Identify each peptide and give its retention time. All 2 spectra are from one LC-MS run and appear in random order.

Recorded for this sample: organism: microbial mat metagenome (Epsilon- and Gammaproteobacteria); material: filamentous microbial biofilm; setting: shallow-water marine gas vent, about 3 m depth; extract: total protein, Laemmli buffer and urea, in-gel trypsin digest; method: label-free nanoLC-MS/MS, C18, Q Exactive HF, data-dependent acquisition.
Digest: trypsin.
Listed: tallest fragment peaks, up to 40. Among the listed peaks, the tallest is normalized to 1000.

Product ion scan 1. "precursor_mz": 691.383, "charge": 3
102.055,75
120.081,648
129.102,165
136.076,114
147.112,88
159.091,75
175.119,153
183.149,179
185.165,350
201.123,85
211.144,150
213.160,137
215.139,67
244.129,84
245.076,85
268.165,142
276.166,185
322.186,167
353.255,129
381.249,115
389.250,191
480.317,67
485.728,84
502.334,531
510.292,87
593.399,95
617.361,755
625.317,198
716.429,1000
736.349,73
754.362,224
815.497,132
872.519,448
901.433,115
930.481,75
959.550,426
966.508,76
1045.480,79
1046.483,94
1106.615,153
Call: VLPIGIEDDFTGVVDLLTR 0.99
What each peak is: 102.06 is E immonium | 120.08 is F immonium | 175.12 is y1 | 183.15 is int(LP-28) | 185.17 is a2 | 211.14 is int(LP) | 213.16 is b2 | 215.14 is int(LT) | 245.08 is int(ED) | 268.17 is int(PIG) | 276.17 is y2 | 381.25 is int(LPIG) | 389.25 is y3 | 480.32 is b5 | 502.33 is y4 | 510.29 is int(PIGIE) | 593.40 is b6 | 617.36 is y5 | 625.32 is int(PIGIED) | 716.43 is y6 | 815.50 is y7 | 872.52 is y8 | 930.48 is y17(2+)
tR = 169.5 min

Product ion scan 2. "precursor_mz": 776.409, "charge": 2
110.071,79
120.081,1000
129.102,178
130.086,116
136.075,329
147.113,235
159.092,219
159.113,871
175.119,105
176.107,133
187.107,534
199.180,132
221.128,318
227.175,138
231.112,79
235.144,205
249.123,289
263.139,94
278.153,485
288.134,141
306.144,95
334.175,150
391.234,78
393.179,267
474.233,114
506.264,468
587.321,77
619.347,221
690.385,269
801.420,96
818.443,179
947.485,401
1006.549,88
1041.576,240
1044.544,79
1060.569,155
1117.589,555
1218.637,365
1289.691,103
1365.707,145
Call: SVFTGLEQAILDMK 0.90
What each peak is: 120.08 is F immonium | 129.10 is y1-18 | 130.09 is y1-17 | 147.11 is y1 | 159.11 is a2 | 187.11 is b2 | 199.18 is int(IL-28) | 221.13 is int(FT-28) | 227.18 is int(IL) | 231.11 is int(FT-18) | 249.12 is int(FT) | 278.15 is y2 | 288.13 is int(FTG-18) | 306.14 is int(FTG) | 334.18 is b3 | 393.18 is y3 | 474.23 is b5-18 | 506.26 is y4 | 587.32 is b6-18 | 619.35 is y5 | 690.39 is y6 | 801.42 is y7-17 | 818.44 is y7 | 947.49 is y8 | 1060.57 is y9 | 1117.59 is y10 | 1218.64 is y11 | 1365.71 is y12
tR = 157.5 min